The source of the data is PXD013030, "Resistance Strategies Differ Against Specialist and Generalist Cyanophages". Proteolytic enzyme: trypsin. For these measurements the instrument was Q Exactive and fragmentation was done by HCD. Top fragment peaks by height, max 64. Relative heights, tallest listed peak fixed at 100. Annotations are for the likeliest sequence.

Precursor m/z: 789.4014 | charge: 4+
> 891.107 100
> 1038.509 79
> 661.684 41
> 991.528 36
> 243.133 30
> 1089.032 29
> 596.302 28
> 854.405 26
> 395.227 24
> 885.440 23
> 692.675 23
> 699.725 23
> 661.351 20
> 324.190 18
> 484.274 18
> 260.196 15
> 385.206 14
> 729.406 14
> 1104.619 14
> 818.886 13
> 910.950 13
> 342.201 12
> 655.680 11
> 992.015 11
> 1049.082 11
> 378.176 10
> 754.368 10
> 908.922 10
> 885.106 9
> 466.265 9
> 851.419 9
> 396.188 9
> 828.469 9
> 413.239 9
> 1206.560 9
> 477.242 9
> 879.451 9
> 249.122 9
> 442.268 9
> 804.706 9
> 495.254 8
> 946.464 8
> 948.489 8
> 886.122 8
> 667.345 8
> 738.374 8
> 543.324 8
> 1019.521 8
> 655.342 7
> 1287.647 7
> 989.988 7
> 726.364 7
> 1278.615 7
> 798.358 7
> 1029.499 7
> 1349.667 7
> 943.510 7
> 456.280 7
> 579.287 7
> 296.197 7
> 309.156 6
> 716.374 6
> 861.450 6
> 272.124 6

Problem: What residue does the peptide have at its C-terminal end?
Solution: Lysine, i.e. K.

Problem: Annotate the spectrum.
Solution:
243.133 → b2
260.196 → y2
309.156 → int(PPN)
324.190 → b3-H2O
342.201 → b3
385.206 → int(SVTP)
395.227 → b4-H2O
396.188 → int(PPNS)
413.239 → b4
456.280 → a5
466.265 → b5-H2O
484.274 → b5
495.254 → int(PPNSV)
596.302 → int(PPNSVT)
692.675 → y20^3+
726.364 → y21^3+
754.368 → y14^2+
818.886 → y15^2+
854.405 → y16^2+
861.450 → b9-H2O
879.451 → b9
891.107 → y26^3+
910.950 → y17^2+
946.464 → y18^2+
948.489 → y8
989.988 → y19^2+
1019.521 → y9
1029.499 → y20-H2O^2+
1038.509 → y20^2+
1089.032 → y21^2+
1278.615 → y11
1287.647 → y25^2+
1349.667 → y12

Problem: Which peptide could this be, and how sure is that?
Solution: ELVAAPPNSVTPSALAESAAQMAHEHGLDLK
Conf.: high, 99%

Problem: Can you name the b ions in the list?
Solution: b2, b3, b4, b5 and b9.